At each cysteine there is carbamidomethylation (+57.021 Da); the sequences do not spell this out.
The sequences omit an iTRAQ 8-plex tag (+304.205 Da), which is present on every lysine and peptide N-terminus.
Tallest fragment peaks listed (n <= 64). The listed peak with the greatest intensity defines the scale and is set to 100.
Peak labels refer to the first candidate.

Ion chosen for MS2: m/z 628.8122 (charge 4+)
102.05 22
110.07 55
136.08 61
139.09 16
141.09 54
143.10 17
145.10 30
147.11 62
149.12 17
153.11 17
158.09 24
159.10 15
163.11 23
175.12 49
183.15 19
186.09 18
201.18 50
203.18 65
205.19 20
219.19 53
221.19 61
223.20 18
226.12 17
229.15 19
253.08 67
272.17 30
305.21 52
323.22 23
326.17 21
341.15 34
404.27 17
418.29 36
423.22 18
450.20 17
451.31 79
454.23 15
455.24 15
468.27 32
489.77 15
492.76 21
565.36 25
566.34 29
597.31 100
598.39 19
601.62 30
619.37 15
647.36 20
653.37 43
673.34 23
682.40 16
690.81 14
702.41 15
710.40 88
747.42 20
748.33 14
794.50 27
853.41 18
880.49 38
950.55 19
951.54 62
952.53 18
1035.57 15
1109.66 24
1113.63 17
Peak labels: 451.31 is y1+ +K, 565.36 is y2+ +N, 702.41 is y3+ +H, 690.81 is y9++, 748.33 is y10++ +D, 853.41 is y12++ +PL, 601.62 is y13+++ +P, 468.27 is b1+ +Y, 597.31 is b2+ +E, 710.40 is b3+ +L, 682.40 is a3+, 326.17 is int. PLD, 423.22 is int. PPLD, 102.05 is immonium E, 110.07 is immonium H, 136.08 is immonium Y
Shortlist:
  YELPPLDMGSCDQHNK | high, 99%
Modified residues: only the fixed ones
Formula: C94[13C]14H170N28[15N]2O34S2
Monoisotopic mass: 2511.2348 Da
Explained intensity: 30%
Bonds covered: 9 of 15
Protein: Uncharacterized protein (C7M84_022160, A0A3R7PF32)
Neutral mass: 2511.220 Da
Specificity: one end was not made by the enzyme
Residues whose order the peaks leave open: P5-L6, M8-Q13

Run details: organism=Penaeus vannamei. The sample: material: hepatopancreas; treatment: white spot syndrome virus infection; time: 12 h post infection. Protease for the digest: trypsin. Recorded on Q Exactive HF.